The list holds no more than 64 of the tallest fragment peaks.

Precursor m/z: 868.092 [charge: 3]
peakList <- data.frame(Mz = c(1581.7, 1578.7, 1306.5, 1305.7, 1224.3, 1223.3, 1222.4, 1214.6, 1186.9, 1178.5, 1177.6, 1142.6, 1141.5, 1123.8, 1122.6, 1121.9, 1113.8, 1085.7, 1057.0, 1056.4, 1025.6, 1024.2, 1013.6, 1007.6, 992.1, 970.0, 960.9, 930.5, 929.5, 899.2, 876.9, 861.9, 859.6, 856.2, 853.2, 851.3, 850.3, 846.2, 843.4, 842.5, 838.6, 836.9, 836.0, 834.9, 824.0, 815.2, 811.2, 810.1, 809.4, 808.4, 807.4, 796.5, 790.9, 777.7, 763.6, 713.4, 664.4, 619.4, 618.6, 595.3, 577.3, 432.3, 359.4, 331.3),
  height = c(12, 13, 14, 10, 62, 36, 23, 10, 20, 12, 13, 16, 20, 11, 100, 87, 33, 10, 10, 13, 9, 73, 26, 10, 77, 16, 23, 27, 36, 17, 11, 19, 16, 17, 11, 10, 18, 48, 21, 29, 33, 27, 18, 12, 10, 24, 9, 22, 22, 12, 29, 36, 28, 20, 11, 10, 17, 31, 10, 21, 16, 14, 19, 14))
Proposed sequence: [TMT6plex]-TYANAEQDLASEDDSVSGSGK[TMT6plex] [very likely]
Modified residues: a TMT 6/10/11-plex tag on the N-terminus and a TMT 6/10/11-plex tag on K21 | Monoisotopic mass: 2601.2448 Da | Intensity explained: 21% | Cleavages seen: 10 of 20 | Protein match: Multidrug resistance-associated protein 1 (Abcc1, O35379) | Protein positions: 868-888 | Order taken from the database: Y2-Q7, L9-A10, S11-D14, G18-S19
Labelled peaks: 331.3 = b(1), 577.3 = y(4), 664.4 = y(5), 763.6 = y(6), 850.3 = y(7), 851.3 = y(7)+i, 876.9 = b(14)²⁺, 970.0 = b(16)²⁺, 1007.6 = b(7), 1013.6 = b(17)²⁺, 1085.7 = b(19)²⁺, 1113.8 = b(20)²⁺, 1122.6 = b(8), 1123.8 = b(8)+i, 1306.5 = b(10)

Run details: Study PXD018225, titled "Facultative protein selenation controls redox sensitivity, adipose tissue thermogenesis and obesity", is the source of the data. The sample was taken from Mus musculus. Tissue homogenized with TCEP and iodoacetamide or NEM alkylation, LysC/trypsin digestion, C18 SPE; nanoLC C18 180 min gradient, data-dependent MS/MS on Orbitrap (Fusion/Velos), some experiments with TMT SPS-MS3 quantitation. Peptides were generated by digestion with trypsin. Measured on LTQ Orbitrap Velos (CID). Fragments were measured at unit resolution, so match them within 0.5 m/z.